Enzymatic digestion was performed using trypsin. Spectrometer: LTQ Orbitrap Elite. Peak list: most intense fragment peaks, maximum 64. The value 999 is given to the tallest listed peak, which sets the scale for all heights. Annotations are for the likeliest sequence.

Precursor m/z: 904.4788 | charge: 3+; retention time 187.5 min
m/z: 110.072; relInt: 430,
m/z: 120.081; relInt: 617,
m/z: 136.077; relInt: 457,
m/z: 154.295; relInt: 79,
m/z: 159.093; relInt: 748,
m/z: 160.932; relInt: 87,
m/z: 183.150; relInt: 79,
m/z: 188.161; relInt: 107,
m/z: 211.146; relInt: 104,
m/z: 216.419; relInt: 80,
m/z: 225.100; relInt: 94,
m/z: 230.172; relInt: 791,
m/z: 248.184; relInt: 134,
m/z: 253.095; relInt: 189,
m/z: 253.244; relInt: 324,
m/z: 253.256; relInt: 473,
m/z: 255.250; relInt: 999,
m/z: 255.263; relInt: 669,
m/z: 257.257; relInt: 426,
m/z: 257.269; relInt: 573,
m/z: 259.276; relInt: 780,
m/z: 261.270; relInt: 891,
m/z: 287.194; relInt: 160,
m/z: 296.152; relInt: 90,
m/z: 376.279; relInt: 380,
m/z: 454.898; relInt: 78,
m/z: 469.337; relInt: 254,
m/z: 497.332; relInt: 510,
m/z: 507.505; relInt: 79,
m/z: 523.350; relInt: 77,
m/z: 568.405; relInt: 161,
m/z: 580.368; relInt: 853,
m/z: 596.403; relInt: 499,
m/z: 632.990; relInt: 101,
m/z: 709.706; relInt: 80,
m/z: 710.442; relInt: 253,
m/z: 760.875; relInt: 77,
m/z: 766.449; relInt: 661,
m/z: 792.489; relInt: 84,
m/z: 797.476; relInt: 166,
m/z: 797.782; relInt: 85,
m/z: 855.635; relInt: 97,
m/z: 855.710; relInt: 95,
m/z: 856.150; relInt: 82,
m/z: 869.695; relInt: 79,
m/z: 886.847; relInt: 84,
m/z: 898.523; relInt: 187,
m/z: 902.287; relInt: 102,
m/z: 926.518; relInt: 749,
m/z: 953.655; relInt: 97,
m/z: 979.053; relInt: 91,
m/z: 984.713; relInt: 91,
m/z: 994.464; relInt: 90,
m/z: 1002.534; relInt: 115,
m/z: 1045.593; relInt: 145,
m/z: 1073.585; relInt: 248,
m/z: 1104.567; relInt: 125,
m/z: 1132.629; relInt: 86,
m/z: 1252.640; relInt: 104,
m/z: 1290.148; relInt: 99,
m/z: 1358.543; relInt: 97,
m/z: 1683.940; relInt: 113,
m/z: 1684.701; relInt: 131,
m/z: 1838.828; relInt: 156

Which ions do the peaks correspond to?
y1 +K(tmt)	376.28
y2 +F	523.35
y3 +G	580.37
y4 +W	766.45
b1 +(tmt)-G	287.19
b3 +PL	497.33
b4 +V	596.40
b5 +N	710.44
b6 +S	797.48
b7 +E	926.52
b8 +F	1073.59
a3	469.34
a4	568.41
a7	898.52
a8	1045.59
internal PL-CO	183.15
internal PL	211.15
internal DH-CO	225.10
internal DH	253.10
immonium H	110.07
immonium F	120.08
immonium Y	136.08
immonium W	159.09
cleaved tag	230.17

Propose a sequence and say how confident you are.
* (tmt)-GPLVNSEFYTGWLDHWGFK(tmt): 0.99